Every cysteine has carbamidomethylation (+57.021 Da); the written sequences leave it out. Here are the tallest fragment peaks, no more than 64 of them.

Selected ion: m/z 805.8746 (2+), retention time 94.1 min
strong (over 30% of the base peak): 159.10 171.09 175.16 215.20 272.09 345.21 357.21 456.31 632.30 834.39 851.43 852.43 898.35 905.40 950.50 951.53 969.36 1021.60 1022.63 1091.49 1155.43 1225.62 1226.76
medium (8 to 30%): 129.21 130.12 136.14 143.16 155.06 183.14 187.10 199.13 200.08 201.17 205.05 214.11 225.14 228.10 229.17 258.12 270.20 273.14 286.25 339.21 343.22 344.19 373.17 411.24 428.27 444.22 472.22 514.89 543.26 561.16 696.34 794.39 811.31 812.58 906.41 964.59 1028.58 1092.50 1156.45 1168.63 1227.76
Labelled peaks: 175.16 y1 +R; 696.34 y5; 811.31 y6 +D; 898.35 y7 +S; 969.36 y8 +A; 1155.43 y9 +W; 171.09 b2 +IG; 270.20 b3 +V; 456.31 b4 +W; 143.16 a2; 428.27 a4; 159.10 imm. W; 1156.45 y9 13C
ID: IGVWWASDTWSM[Oxidation]R
Match confidence: confident, 99%
Mods: oxidation on M12
Precursor mass error: -0.1 ppm
Cleavages seen: 8 of 12
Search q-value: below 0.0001
Precursor neutral mass: 1609.735 Da
Stretches of unproven order: I1-G2, T9-M12

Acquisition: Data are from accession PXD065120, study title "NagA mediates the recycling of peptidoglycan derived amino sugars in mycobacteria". The sample was prepared from Mycolicibacterium smegmatis. Sample details: material: whole cells; medium: Middlebrook 7H9; time: mid-exponential phase (OD600 0.8); genotype: nagA deletion mutant. Digestion protease: trypsin. Mass spectrometer used: Orbitrap Fusion. The fragment scans are low resolution (about ±0.5 m/z).